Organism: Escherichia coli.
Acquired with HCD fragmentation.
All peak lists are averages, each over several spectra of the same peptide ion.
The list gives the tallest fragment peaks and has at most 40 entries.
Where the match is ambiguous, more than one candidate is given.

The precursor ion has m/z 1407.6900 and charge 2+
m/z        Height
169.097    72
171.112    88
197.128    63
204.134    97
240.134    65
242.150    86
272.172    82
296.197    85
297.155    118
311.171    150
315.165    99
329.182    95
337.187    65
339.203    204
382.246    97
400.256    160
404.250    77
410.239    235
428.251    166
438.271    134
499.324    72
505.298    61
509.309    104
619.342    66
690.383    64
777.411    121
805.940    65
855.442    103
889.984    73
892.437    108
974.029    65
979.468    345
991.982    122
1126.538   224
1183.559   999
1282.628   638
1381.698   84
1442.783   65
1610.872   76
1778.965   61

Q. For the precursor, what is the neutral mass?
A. The value is 2813.365 Da, the product of (m/z − 1.00728) and 2.

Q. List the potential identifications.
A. LSFETSM[+15.9949]HRLGASVVGFSDSANTSLGK, 95%

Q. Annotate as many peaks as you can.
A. 171.112 LG internal; 204.134 y2; 242.150 LGA internal; 315.165 GASV internal; 329.182 LGAS internal; 404.250 y4; 505.298 y5; 619.342 y6; 690.383 y7; 777.411 y8; 855.442 y18++; 892.437 y9; 979.468 y10; 1126.538 y11; 1183.559 y12; 1282.628 y13; 1381.698 y14

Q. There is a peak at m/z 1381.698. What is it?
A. m/z 1381.698 is identified as y14, representing the last 14 residues (VVGFSDSANTSLGK), charge 1+.

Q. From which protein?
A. Aspartate carbamoyltransferase catalytic subunit (pyrB, P0A786), residues 58 to 84.

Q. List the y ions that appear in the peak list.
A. y2, y4, y5, y6, y7, y8, y9, y10, y11, y12, y13, y14 and y18.